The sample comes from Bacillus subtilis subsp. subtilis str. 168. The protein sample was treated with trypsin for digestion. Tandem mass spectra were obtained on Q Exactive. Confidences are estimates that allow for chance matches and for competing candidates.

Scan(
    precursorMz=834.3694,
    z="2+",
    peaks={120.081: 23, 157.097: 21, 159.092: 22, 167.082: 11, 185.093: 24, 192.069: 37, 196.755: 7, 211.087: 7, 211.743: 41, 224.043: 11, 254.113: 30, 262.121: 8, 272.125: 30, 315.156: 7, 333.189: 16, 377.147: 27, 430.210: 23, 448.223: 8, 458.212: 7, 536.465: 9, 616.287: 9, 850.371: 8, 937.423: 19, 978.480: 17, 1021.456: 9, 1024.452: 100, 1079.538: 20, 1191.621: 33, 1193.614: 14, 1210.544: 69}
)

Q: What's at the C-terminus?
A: Arginine, symbol R.

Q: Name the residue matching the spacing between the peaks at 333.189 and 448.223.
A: The spacing of 115.034 matches aspartate (D), whose residue mass is 115.027.

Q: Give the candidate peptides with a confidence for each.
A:
1. PSSWWSSATETDSAR	99%

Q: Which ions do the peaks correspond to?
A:
333.189	y3
448.223	y4
937.423	y9
1024.452	y10
1210.544	y11
185.093	b2
272.125	b3
458.212	b4
430.210	y4-H2O
167.082	b2-H2O
254.113	b3-H2O
157.097	a2
159.092	immonium W

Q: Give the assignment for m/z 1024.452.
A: The identity of the m/z 1024.452 peak is y10: the last 10 residues (SSATETDSAR), charge 1+.

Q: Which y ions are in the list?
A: y3, y4, y9, y10 and y11.

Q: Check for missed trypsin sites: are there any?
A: No, none.

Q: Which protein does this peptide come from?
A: Amidase enhancer (lytB, Q02113), residues 553 to 567.